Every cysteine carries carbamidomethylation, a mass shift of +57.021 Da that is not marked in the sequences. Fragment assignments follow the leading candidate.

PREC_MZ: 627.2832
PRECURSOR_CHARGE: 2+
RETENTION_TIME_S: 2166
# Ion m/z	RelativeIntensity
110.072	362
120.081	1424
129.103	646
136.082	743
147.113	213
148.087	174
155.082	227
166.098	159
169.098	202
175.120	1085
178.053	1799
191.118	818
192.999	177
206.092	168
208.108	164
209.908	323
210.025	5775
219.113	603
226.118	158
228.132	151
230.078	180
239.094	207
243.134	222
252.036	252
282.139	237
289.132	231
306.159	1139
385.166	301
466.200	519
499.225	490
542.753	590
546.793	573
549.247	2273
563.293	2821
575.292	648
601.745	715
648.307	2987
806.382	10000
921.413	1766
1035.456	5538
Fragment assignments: 175.120 is y1 +R | 306.159 is y2 +M | 549.247 is y4 +NE | 806.382 is y7 +GTV | 921.413 is y8 +D | 1035.456 is y9 +N | 219.113 is b2 +FA | 289.132 is y2-NH3 | 191.118 is a2 | 230.078 is ND internal | 120.081 is imm F
Putative peptide: FANDGTVNEMR (0.99)
Chemical formula: C51H80N16O19S; Monoisotopic mass: 1252.5506 Da; Mass error: +1.0 ppm; Intensity explained: 53%; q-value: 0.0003; Measured neutral mass: 1252.552 Da; Stretches of unproven order: F1-A2, G5-V7, N8-E9

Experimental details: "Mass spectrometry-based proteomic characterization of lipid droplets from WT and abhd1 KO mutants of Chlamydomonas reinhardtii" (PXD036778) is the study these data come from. This sample is of Chlamydomonas reinhardtii origin. Lipid droplets were isolated from nitrogen-starved Chlamydomonas reinhardtii wild type and two abhd1 insertional knockout mutants. Label-free proteomics compares the LD protein composition between the mutants and wild type, with three replicates each. The enzyme used for digestion was trypsin. MS instrument: Q Exactive HF.